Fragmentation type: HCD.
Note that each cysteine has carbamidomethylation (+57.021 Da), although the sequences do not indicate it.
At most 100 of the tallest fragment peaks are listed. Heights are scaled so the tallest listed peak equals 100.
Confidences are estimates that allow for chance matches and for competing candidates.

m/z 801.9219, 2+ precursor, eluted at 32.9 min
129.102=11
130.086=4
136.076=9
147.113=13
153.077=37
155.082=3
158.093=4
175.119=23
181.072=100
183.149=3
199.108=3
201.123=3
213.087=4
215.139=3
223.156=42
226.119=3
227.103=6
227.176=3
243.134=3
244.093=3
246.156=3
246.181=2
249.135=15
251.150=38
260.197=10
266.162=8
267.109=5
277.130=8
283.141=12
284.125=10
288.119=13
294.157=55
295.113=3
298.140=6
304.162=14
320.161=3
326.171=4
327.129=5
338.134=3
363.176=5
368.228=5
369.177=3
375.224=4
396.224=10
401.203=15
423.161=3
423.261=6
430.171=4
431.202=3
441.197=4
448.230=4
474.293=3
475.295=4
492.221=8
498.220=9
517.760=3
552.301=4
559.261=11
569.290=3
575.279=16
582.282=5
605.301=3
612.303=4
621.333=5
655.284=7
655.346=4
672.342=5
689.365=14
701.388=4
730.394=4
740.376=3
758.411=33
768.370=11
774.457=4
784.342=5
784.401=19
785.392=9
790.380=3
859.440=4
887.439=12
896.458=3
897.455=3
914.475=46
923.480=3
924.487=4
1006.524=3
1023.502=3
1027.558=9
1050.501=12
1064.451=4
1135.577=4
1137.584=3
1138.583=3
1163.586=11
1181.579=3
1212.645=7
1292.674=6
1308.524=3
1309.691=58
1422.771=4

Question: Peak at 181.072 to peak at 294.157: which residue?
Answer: Difference 113.085, in line with leucine or isoleucine (L/I) (residue mass 113.084).

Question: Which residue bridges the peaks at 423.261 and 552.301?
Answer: The gap comes to 129.040. The residue that fits is glutamate (E), residue mass 129.043.

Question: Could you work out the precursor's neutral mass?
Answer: By the relation M = (m/z − 1.00728) × 2, M is 1601.829 Da.

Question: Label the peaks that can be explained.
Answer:
181.07 b1
1309.69 y11
294.16 b2
914.48 b8
153.08 a1
689.37 b6
147.11 y1
283.14 internal PGQ
559.26 b5-17
768.37 internal PQHEYL
129.10 y1-18
396.22 internal LPGQ
260.20 y2
136.08 imm. Y
1027.56 y8
492.22 internal PQHE
266.16 a2
655.28 internal PQHEY
1212.65 y10
423.26 y3
1292.67 y11-17
267.11 internal HE
672.34 b6-17
582.28 b10-17^2
621.33 internal PGQLPQ
363.18 internal PQH
430.17 internal HEY
655.35 y11^2
448.23 b4
130.09 y1-17
552.30 y4
1422.77 y12
897.46 b8-17
1138.58 y9-17
226.12 internal PQ
517.76 b9-17^2
155.08 internal PG

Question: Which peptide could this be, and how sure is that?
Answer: [Carbamyl]-HLPGQLPQHEYLK, 99%

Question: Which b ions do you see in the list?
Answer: b1, b2, b4, b6 and b8.

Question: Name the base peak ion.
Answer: The ion observed at m/z 181.072 is b1. It represents the first residue (H), charge 1+.

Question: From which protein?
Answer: Pre-mRNA-processing-splicing factor 8 (PRPF8, Q6P2Q9), residues 2158 to 2170.

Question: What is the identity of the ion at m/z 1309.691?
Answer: Ion: y11. m/z: 1309.691. Corresponds to the last 11 residues (PGQLPQHEYLK), charge 1+.